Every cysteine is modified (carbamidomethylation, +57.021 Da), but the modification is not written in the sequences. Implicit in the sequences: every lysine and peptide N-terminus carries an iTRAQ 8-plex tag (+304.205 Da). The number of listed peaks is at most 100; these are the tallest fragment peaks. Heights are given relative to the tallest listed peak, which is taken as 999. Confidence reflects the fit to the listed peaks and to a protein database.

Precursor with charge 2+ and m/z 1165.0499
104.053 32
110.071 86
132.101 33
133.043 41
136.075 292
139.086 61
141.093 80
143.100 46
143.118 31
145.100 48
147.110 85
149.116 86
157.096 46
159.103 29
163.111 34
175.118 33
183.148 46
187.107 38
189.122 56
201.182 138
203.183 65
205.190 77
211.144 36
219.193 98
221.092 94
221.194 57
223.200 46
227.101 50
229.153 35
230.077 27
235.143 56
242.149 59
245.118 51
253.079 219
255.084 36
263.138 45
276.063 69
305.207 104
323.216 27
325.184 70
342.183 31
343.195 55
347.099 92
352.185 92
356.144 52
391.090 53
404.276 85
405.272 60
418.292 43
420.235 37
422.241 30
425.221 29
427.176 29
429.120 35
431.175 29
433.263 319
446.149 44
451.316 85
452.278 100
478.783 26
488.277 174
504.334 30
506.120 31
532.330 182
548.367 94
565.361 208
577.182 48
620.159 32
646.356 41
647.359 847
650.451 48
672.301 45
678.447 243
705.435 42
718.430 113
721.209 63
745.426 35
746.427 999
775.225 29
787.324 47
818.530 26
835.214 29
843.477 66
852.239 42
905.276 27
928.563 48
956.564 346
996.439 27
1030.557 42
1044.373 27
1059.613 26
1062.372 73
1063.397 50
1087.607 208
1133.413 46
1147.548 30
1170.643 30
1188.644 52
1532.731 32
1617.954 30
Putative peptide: QVDVPIMTNDDCDAVYGI
Conf.: 0.99
Modified residues: only the fixed ones
Molecular formula: C92[13C]7H157N24[15N]O35S2
Error: -2.9 ppm
Intensity explained: 53%
Cleavages seen: 12 of 17
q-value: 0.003
Protein match: Chymotrypsin BII (P36178)
Residues: 185-202
Organism: Penaeus vannamei
Neutral mass: 2328.085 Da
Residues the ladder does not order: N9-D11, C12-V15
Peaks accounted for: 746.427 -> b4, 647.359 -> b3, 956.564 -> b6, 433.263 -> b1, 136.075 -> imm. Y, 1087.607 -> b7, 532.330 -> b2, 718.430 -> a4, 305.207 -> intact tag, 221.092 -> internal YG, 352.185 -> y3, 347.099 -> internal CDA, 276.063 -> internal DC, 843.477 -> b5, 405.272 -> a1, 235.143 -> internal VY-CO, 189.122 -> y2, 391.090 -> internal DDC, 1188.644 -> b8, 928.563 -> a6, 183.148 -> internal PI-CO, 263.138 -> internal VY, 446.149 -> internal TNDD, 133.043 -> imm. C(cam), 211.144 -> internal PI, 132.101 -> y1, 104.053 -> imm. M, 1532.731 -> b11, 342.183 -> internal PIM, 1170.643 -> b8-H2O, 504.334 -> a2, 230.077 -> internal ND

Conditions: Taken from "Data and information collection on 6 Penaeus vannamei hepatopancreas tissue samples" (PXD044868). The sample was sourced from Penaeus vannamei. Recorded for this sample: material: hepatopancreas; treatment: white spot syndrome virus infection; time: 12 h post infection. The proteins underwent trypsin digestion. Instrument used: Q Exactive HF.